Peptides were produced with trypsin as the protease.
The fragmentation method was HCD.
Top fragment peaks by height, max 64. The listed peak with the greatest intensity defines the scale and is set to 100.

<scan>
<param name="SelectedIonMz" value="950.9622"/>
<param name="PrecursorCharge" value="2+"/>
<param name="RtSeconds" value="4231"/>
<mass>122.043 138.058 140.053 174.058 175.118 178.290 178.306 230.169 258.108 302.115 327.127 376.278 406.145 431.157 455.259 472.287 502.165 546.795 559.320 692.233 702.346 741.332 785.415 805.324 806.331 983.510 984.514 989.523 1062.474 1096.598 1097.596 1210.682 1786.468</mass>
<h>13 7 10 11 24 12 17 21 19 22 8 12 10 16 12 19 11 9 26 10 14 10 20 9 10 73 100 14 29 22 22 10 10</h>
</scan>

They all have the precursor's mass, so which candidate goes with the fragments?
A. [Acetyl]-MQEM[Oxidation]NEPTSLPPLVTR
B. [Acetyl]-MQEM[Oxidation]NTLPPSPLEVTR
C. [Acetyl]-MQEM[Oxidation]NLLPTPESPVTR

Answer: C
Matches among the b and y ions: 5 for A, 5 for B and 11 for C.

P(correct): 0.99
Fragment annotation:
* 174.058 = b1+
* 175.118 = y1+
* 258.108 = int QE
* 302.115 = b2+
* 431.157 = b3+
* 455.259 = y4-NH3+
* 472.287 = y4+
* 559.320 = y5+
* 692.233 = b5+
* 785.415 = y7+
* 805.324 = b6+
* 806.331 = b6+ M+1
* 983.510 = y9+
* 1096.598 = y10+
* 1097.596 = y10+ M+1